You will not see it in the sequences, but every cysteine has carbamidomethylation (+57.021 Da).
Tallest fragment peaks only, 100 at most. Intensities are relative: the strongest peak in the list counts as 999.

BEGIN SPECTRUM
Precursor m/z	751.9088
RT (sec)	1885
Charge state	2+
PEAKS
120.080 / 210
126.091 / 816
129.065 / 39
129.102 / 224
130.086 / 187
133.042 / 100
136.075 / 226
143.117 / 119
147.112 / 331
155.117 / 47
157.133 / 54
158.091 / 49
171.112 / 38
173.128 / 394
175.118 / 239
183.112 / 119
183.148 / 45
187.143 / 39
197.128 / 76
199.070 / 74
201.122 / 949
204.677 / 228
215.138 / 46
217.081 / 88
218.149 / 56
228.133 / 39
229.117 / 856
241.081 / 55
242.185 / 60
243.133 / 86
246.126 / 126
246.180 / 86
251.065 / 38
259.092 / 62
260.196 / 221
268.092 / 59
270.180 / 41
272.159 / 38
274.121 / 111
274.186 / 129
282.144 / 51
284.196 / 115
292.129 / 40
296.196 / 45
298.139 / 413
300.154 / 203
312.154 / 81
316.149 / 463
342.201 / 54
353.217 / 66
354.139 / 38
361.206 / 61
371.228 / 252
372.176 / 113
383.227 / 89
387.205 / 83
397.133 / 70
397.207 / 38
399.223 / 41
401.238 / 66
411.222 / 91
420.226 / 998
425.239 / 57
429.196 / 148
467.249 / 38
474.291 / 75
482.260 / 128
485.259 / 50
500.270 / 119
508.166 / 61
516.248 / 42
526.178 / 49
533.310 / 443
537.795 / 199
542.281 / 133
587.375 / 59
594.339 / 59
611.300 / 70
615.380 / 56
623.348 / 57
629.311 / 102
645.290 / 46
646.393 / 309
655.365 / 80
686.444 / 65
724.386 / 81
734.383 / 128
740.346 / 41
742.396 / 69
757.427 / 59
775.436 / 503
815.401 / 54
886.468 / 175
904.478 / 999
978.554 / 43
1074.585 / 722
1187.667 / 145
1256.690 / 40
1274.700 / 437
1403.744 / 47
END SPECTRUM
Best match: VESLK(ac)EELICLK
Match confidence: possible
Also possible: VESLK(ac)EELLCLK - possible
Measured neutral mass: 1501.803 Da
Annotated peaks, assuming the first:
m/z 126.091: immonium K(ac)-NH3
m/z 129.102: y1-H2O
m/z 130.086: y1-NH3
m/z 133.042: immonium C(cam)
m/z 143.117: immonium K(ac)
m/z 147.112: y1
m/z 199.070: internal ES-H2O
m/z 201.122: a2
m/z 215.138: internal EL-CO
m/z 217.081: internal ES
m/z 229.117: b2
m/z 241.081: internal EE-H2O
m/z 242.185: y2-H2O
m/z 243.133: internal EL
m/z 246.126: internal IC-CO
m/z 259.092: internal EE
m/z 260.196: y2
m/z 272.159: internal K(ac)E-CO
m/z 274.121: internal IC
m/z 282.144: internal K(ac)E-H2O
m/z 284.196: internal LK(ac)
m/z 298.139: b3-H2O
m/z 300.154: internal K(ac)E
m/z 316.149: b3
m/z 353.217: internal SLK(ac)-H2O
m/z 371.228: internal SLK(ac)
m/z 372.176: internal EEL
m/z 387.205: internal LIC
m/z 411.222: b4-H2O
m/z 420.226: y3
m/z 429.196: internal K(ac)EE
m/z 485.259: internal EELI
m/z 500.270: internal ESLK(ac)
m/z 516.248: internal ELIC
m/z 533.310: y4
m/z 537.795: y8++
m/z 542.281: internal LK(ac)EE
m/z 594.339: y9++
m/z 646.393: y5
m/z 757.427: y6-H2O
m/z 775.436: y6
m/z 886.468: y7-H2O
m/z 904.478: y7
m/z 1074.585: y8
m/z 1187.667: y9
m/z 1256.690: y10-H2O
m/z 1274.700: y10
m/z 1403.744: y11

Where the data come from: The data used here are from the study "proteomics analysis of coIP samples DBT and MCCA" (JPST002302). Organism of origin: Mus musculus. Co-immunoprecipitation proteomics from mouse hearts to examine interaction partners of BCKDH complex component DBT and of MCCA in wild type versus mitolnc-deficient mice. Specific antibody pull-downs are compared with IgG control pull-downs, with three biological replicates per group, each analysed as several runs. The sample: genotype: wild type; treatment: anti-MCCA antibody pull-down. Digestion of the proteins employed trypsin. Run on Q Exactive, fragmented with HCD.